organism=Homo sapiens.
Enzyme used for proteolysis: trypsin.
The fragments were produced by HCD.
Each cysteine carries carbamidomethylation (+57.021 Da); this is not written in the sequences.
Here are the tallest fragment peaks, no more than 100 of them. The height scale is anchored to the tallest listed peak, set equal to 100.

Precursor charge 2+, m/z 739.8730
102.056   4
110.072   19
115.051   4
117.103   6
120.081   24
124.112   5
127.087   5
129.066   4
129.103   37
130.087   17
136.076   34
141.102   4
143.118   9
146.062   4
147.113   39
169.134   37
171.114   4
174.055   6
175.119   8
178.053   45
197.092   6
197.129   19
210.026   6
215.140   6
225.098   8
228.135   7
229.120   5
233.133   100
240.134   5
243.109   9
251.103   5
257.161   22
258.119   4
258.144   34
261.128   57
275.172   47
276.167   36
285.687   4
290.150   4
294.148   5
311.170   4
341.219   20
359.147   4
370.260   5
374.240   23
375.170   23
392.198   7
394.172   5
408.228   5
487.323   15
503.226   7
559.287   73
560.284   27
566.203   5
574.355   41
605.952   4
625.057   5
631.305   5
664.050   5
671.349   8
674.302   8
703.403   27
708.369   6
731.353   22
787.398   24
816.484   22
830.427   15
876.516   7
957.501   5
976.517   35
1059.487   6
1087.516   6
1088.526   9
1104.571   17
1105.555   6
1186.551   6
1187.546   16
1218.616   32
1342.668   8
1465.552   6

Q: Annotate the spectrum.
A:
Imm-E 102.056
y1-18 129.103
y1-17 130.087
y1 147.113
b2-64 197.129
LN internal 228.135
a2 233.133
NQ internal 243.109
y2-18 257.161
y2-17 258.144
b2 261.128
y2 275.172
b3-64 311.170
LVQ internal 341.219
y3 374.240
b3 375.170
y4 487.323
b4 503.226
y5 574.355
y6 703.403
prec-17^2 731.353
y7 816.484
y8 976.517
y9 1104.571
b10-18 1186.551
b10-17 1187.546
y10 1218.616

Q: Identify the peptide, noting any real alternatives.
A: M(+15.99)LNQCLESLVQK
Certainty: 99%

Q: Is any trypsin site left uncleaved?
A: None.

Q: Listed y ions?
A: y1, y2, y3, y4, y5, y6, y7, y8, y9 and y10.

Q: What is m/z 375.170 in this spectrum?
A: m/z 375.170 represents b3, namely the first 3 residues (MLN), charge 1+.

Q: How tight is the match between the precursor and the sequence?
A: Error +3.1 ppm vs. calculated m/z 739.8707.